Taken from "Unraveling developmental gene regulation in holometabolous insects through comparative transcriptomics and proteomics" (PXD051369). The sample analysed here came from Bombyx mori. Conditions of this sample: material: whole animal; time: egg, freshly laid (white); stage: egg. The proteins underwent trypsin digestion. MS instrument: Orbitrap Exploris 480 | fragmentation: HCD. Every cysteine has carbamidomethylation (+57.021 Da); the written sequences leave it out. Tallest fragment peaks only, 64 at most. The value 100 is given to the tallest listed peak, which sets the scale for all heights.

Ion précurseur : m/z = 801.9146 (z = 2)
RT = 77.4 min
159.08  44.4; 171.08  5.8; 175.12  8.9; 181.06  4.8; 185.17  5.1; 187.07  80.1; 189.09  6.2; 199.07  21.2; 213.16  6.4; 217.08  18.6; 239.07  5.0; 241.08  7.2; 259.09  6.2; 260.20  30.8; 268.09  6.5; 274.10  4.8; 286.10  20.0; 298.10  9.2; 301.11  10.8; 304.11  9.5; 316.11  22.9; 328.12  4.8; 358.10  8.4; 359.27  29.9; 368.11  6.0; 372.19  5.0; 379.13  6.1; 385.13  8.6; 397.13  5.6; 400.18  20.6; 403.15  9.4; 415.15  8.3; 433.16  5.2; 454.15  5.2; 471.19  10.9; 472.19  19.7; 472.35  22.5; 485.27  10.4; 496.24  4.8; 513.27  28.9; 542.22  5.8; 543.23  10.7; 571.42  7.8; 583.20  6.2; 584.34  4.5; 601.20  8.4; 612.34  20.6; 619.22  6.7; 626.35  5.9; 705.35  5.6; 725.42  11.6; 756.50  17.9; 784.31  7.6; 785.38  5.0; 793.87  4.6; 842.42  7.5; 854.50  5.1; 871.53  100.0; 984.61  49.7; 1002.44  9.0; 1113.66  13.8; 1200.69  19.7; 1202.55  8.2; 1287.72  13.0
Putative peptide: GEESSEIN[Deamidated]GQVIVLK, high
Modifications: deamidation on N8 | Elemental formula: C68H115N17O27 | Calculated mass: 1601.8148 Da | Matched intensity: 70% | Bonds covered: 11 of 14 | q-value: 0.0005 | From protein: Inositol polyphosphate 1-phosphatase (101745603, A0A8R2AFX3) | Organism: Bombyx mori | Neutral mass: 1601.815 Da | Residues the ladder does not order: G1-E2, G9-Q10, L14-K15
Peak assignments: 159.08 = a2, 185.17 = VI-CO internal, 187.07 = b2, 189.09 = ES-CO internal, 199.07 = ES-H2O internal, 213.16 = VI internal, 217.08 = ES internal, 241.08 = EE-H2O internal, 259.09 = EE internal, 260.20 = y2, 286.10 = ESS-H2O internal, 298.10 = b3-H2O, 301.11 = N[Deamidated]GQ internal, 304.11 = ESS internal, 316.11 = b3, 359.27 = y3, 385.13 = b4-H2O, 400.18 = N[Deamidated]GQV internal, 403.15 = b4, 433.16 = EESS internal, 472.35 = y4, 571.42 = y5, 601.20 = b6-H2O, 619.22 = b6, 756.50 = y7, 854.50 = y8-NH3, 871.53 = y8, 984.61 = y9, 1113.66 = y10, 1200.69 = y11, 1287.72 = y12